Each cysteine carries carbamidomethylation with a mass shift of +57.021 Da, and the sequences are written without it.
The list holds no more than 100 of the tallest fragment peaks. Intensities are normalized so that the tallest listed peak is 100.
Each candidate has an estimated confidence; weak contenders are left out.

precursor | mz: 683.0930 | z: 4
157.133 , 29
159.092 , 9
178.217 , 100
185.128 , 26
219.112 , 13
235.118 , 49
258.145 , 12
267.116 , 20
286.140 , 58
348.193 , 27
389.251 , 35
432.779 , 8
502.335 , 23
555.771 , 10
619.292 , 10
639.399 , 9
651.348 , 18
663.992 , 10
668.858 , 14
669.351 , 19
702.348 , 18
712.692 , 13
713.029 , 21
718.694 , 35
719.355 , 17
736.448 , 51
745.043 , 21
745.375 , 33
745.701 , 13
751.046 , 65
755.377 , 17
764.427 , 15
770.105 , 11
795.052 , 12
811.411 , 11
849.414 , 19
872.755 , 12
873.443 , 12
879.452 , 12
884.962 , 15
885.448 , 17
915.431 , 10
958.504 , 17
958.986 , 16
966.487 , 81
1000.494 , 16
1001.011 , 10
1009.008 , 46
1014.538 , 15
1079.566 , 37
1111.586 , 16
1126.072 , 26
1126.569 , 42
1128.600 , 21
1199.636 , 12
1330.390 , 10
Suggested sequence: LAYMPHTFFIGDHANMFPHLK(+114.04)K - probable or LAYMPHTFFIGDHANMFPHLKK(+114.04) - outside chance
PTMs: a diglycine remnant of ubiquitin on K21 | Elemental formula: C128H185N33O30S2 | Calculated mass: 2728.3407 Da | Error: +0.8 ppm | Cleavages seen: 17 of 21 | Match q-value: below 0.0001 | Measured neutral mass: 2728.343 Da | Order not shown by the fragments: I10-D12, M16-F17, K21-K22
Annotated peaks, assuming the first: 389.251 y2, 502.335 y3, 639.399 y4, 736.448 y5, 1014.538 y7, 1128.600 y8, 1199.636 y9, 668.858 y10 2+, 811.411 y13 2+, 884.962 y14 2+, 958.504 y15 2+, 1009.008 y16 2+, 718.694 y17 3+, 1126.072 y18 2+, 751.046 y18 3+, 872.755 y21 3+, 185.128 b2, 348.193 b3, 1111.586 y8-NH3, 1000.494 y16-NH3 2+, 849.414 b15-H2O 2+, 157.133 a2, 235.118 int(PH), 286.140 int(IGD), 1126.569 y18 2+ isotope

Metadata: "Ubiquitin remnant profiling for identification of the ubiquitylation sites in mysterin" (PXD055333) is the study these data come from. Taxonomy: Homo sapiens. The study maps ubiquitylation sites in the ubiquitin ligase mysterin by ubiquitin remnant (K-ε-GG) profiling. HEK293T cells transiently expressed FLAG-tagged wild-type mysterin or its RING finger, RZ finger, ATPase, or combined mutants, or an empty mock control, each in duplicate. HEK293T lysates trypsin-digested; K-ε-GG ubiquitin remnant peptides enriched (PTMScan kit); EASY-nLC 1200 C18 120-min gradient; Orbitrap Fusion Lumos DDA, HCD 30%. Sample details: strain: HEK293T; material: cells; genotype: mysterin RZ finger mutant (H4509A) overexpression; extract: K-ε-GG ubiquitin remnant peptide enrichment. The digestion used trypsin. Data were collected with HCD fragmentation on Orbitrap Fusion Lumos.